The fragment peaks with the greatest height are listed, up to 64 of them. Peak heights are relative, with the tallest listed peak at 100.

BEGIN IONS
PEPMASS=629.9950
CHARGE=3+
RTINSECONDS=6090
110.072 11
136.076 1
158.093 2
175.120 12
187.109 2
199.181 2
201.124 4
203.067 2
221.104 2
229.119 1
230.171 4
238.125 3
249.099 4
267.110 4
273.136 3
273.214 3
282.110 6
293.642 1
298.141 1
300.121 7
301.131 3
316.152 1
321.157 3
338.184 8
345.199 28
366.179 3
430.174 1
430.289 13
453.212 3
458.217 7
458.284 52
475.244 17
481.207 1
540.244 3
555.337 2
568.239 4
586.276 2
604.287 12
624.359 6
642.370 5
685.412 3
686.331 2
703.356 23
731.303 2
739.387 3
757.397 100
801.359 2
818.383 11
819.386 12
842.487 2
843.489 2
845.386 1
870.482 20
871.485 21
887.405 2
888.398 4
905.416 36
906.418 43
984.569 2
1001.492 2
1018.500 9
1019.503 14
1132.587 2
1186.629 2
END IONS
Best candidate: [TMT6plex]-DIPSDLLSDVEHYR - secure
Mods: a TMT 6/10/11-plex tag on the N-terminus
Formula: C80[13C]4H131N20[15N]O28
Mass error: +2.9 ppm
Bonds covered: 13 of 13
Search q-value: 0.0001
Protein match: Elongation factor G (Dhaf_2972, B8FYS2)
Position in protein: 198-211
Protein's organism: Desulfitobacterium hafniense
Order not fixed by the main ion series: none
Peak assignments: y_1 = 175.120; y_2 = 338.184; y_3 = 475.244; y_3++ = 238.125; y_4 = 604.287; y_5 = 703.356; y_6 = 818.383; y_7 = 905.416; y_7++ = 453.212; y_8 = 1018.500; b_1 = 345.199; b_2 = 458.284; b_3 = 555.337; b_4 = 642.370; b_5 = 757.397; b_6 = 870.482; y_1-NH3 = 158.093; y_2-NH3 = 321.157; y_3-NH3 = 458.217; y_4-H2O = 586.276; y_4-H2O++ = 293.642; y_5-NH3 = 686.331; y_6-NH3 = 801.359; y_7-H2O = 887.405; b_4-H2O = 624.359; b_5-H2O = 739.387; a_2 = 430.289; a_6 = 842.487; internal LS = 201.124; internal SD = 203.067; internal DL = 229.119; internal EH-H2O = 249.099; internal EH = 267.110; internal HY-CO = 273.136; internal PSD-H2O = 282.110; internal SDL-H2O = 298.141; internal PSD = 300.121; internal HY = 301.131; internal SDL = 316.152; internal VEH = 366.179; internal EHY = 430.174; internal DVEH = 481.207; H immonium = 110.072; Y immonium = 136.076; tag ion = 230.171; y_6 13C = 819.386; a_6 13C = 843.489; b_6 13C = 871.485

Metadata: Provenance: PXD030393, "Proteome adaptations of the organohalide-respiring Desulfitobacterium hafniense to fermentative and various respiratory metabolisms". The sample derives from Desulfitobacterium hafniense DCB-2. The digestion used trypsin. Spectra were acquired by HCD fragmentation; the instrument was Orbitrap Fusion Lumos.